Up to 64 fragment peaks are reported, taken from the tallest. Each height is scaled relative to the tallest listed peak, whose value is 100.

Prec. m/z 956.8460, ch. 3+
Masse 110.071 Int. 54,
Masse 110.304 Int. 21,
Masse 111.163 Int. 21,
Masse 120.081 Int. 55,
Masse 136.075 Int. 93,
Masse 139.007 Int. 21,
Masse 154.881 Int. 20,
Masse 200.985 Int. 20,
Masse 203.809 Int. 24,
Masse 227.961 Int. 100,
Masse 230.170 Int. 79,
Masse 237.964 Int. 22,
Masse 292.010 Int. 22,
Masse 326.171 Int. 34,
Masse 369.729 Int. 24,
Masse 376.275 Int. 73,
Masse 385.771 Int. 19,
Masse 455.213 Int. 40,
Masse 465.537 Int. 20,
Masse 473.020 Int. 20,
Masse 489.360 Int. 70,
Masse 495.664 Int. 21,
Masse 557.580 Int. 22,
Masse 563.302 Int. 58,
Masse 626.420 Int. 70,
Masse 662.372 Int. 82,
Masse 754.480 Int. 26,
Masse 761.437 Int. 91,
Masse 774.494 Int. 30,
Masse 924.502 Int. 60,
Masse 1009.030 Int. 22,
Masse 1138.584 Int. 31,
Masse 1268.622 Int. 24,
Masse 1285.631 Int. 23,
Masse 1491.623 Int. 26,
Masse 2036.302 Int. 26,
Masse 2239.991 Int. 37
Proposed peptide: [+229.1629]-GFEVVYMTEPIDEYVIQHLK[+229.1629]
Estimated confidence: very likely
Mods: a TMT 6/10/11-plex tag on the N-terminus and a TMT 6/10/11-plex tag on K20; Calculated monoisotopic mass: 2867.5185 Da; Precursor error: -0.8 ppm; Explained intensity: 63%; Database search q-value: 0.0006; Taxon: Drosophila melanogaster; Precursor neutral mass: 2867.516 Da
Ions assigned:
Masse 110.071 Int. 54 (Imm-H),
Masse 110.304 Int. 21 (unassigned),
Masse 111.163 Int. 21 (unassigned),
Masse 120.081 Int. 55 (Imm-F),
Masse 136.075 Int. 93 (Imm-Y),
Masse 139.007 Int. 21 (unassigned),
Masse 154.881 Int. 20 (unassigned),
Masse 200.985 Int. 20 (unassigned),
Masse 203.809 Int. 24 (unassigned),
Masse 227.961 Int. 100 (unassigned),
Masse 230.170 Int. 79 (whole tag),
Masse 237.964 Int. 22 (unassigned),
Masse 292.010 Int. 22 (unassigned),
Masse 326.171 Int. 34 (PID internal),
Masse 369.729 Int. 24 (unassigned),
Masse 376.275 Int. 73 (y1),
Masse 385.771 Int. 19 (unassigned),
Masse 455.213 Int. 40 (EPID internal),
Masse 465.537 Int. 20 (unassigned),
Masse 473.020 Int. 20 (unassigned),
Masse 489.360 Int. 70 (y2),
Masse 495.664 Int. 21 (unassigned),
Masse 557.580 Int. 22 (unassigned),
Masse 563.302 Int. 58 (b3),
Masse 626.420 Int. 70 (y3),
Masse 662.372 Int. 82 (b4),
Masse 754.480 Int. 26 (y4),
Masse 761.437 Int. 91 (b5),
Masse 774.494 Int. 30 (unassigned),
Masse 924.502 Int. 60 (b6),
Masse 1009.030 Int. 22 (unassigned),
Masse 1138.584 Int. 31 (b8-H2O),
Masse 1268.622 Int. 24 (unassigned),
Masse 1285.631 Int. 23 (b9),
Masse 1491.623 Int. 26 (unassigned),
Masse 2036.302 Int. 26 (unassigned),
Masse 2239.991 Int. 37 (unassigned)

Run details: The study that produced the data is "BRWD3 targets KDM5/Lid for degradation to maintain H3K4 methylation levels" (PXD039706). Species of origin: Drosophila melanogaster. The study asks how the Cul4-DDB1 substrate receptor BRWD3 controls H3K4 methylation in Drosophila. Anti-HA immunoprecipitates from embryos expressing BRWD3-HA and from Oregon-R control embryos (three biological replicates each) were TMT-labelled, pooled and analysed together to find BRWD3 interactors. Sample details: material: embryos; time: 18-24 h after egg laying; extract: anti-HA immunoprecipitation; mixed conditions: BRWD3-HA IP and Oregon-R control IP, 3 replicates each. The enzyme used for digestion was trypsin. The measurements used Orbitrap Fusion as the mass spectrometer and HCD for fragmentation.